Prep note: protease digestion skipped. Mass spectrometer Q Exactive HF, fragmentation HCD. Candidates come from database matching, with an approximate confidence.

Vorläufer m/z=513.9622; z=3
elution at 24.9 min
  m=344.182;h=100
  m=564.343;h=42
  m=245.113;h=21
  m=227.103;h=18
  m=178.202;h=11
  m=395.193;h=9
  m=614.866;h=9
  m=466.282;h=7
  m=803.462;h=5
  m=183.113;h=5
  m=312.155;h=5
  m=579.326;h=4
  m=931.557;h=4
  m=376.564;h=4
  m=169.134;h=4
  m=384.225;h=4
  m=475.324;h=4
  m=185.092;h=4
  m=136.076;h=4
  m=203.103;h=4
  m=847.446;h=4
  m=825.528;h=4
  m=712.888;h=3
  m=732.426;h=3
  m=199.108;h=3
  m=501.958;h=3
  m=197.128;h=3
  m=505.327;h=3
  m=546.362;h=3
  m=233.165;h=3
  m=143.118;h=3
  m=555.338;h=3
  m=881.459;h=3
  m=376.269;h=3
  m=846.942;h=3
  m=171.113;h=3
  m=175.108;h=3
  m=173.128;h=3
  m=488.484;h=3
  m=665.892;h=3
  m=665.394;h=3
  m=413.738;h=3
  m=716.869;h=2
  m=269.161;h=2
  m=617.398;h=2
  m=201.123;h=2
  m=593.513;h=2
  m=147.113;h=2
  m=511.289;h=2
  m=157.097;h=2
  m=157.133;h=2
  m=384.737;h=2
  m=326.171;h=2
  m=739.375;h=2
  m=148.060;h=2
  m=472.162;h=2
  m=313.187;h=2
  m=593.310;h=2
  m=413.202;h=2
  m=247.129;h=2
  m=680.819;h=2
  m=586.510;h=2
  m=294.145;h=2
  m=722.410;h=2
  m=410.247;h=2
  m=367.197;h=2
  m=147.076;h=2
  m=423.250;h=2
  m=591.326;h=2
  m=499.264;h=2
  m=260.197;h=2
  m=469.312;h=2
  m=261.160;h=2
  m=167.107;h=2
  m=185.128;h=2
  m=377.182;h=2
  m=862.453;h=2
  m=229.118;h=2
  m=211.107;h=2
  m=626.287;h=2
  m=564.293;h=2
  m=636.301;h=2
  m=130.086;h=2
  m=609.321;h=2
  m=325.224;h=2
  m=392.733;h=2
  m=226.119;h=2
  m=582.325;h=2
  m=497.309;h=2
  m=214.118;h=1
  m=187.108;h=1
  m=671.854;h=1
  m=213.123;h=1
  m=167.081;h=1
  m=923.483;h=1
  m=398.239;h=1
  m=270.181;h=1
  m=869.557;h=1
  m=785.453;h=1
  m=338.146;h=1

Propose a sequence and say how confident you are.
(pyro)-QVTTPVKADAASKIK (99%)

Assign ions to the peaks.
  130.086 y1-NH3+
  147.113 y1+
  183.113 a2+
  211.107 b2+
  260.197 y2+
  294.145 b3-H2O+
  312.155 b3+
  325.224 internal-PVK
  395.193 b4-H2O+
  410.247 y12+++
  413.202 b4+
  466.282 y9++
  475.324 y4+
  511.289 internal-PVKAD
  546.362 y5+
  555.338 y11-H2O++
  564.343 y11++
  582.325 internal-PVKADA
  609.321 b6+
  614.866 y12++
  617.398 y6+
  665.394 y13++
  665.892 y13++ isotope
  732.426 y7+
  785.453 y8-H2O+
  803.462 y8+
  923.483 b9+
  931.557 y9+